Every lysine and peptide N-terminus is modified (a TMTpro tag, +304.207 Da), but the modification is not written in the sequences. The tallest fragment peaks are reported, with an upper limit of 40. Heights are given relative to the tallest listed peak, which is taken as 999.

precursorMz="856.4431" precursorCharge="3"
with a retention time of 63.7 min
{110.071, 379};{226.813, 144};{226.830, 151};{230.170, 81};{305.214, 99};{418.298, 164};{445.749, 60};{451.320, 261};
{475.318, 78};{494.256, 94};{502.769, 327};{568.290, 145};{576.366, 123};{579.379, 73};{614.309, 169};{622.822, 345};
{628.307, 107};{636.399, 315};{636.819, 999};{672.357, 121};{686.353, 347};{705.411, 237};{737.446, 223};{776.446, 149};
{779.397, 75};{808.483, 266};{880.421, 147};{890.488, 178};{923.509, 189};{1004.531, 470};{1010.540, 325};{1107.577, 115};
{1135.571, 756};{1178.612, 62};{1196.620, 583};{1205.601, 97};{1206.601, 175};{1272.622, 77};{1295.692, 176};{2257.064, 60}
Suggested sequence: LGTQ[Deamidated]ANNMHVWSDATGQK (99%)
Calculated monoisotopic mass: 2566.3095 Da
Precursor error: -0.8 ppm
Intensity explained: 78%
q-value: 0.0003
Observed mass: 2566.307 Da
Matched peaks: immonium H 110.071; cleaved tag 305.214; b_1 418.298; y_1 451.320; b_2 475.318; b_3 576.366; y_2 579.379; b_9-NH3 2+ 628.307; y_3 636.399; b_9 2+ 636.819; b_10 2+ 686.353; b_4 705.411; y_4 737.446; b_5 776.446; b_11 2+ 779.397; y_5 808.483; b_13 2+ 880.421; b_6 890.488; y_6 923.509; b_7 1004.531; y_7 1010.540; a_8 1107.577; b_8 1135.571; y_8-H2O 1178.612; y_8 1196.620; b_9 1272.622; y_9 1295.692

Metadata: enzyme=trypsin. The spectra were recorded on Orbitrap Fusion Lumos.